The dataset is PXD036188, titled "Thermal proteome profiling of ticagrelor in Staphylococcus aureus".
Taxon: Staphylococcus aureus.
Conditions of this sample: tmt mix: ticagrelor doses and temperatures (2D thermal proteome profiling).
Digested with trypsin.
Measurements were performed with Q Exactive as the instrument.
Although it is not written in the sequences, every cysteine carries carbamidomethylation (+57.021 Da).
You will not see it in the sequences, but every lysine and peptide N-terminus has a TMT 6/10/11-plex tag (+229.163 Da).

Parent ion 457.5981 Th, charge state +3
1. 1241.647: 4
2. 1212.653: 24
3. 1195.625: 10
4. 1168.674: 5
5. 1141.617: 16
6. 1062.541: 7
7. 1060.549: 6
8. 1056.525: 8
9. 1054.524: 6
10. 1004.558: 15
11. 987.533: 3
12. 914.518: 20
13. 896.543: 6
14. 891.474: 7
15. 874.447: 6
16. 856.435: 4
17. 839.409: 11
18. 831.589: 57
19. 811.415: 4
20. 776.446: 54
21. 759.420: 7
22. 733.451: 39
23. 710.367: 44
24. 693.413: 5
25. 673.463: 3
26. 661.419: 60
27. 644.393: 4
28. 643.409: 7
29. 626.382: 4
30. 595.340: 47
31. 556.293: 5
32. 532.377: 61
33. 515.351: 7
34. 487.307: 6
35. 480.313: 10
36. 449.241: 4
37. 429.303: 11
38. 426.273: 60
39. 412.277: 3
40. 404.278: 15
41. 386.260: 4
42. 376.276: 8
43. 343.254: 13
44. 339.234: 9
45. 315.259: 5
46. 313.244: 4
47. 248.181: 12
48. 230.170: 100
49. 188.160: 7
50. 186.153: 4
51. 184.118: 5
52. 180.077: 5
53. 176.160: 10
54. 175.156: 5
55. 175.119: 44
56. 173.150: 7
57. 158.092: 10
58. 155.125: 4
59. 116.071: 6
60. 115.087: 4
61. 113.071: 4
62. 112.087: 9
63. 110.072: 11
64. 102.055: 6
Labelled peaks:
175.119	y1
532.377	y2
661.419	y3
776.446	y4
891.474	y5
1004.558	y6
184.118	b1 2+
480.313	b2
595.340	b3
710.367	b4
839.409	b5
158.092	y1-NH3
515.351	y2-NH3
643.409	y3-H2O
644.393	y3-NH3
759.420	y4-NH3
874.447	y5-NH3
987.533	y6-NH3
339.234	a1
811.415	a5
487.307	internal EK
102.055	imm(E)
110.072	imm(H)
112.087	imm(R-NH3)
230.170	cleaved tag
Call: HLDDEKR, 99%
Modifications: only the fixed ones; Formula: C53[13C]8H101N15[15N]2O18; Calculated mass: 1369.7720 Da; Share of listed intensity explained: 56%; Bond coverage: 6 of 6; Source protein: Oligopeptidase F (SAV1000, A0A0H3JQU5); Taxon: Staphylococcus aureus; Precursor neutral mass: 1369.772 Da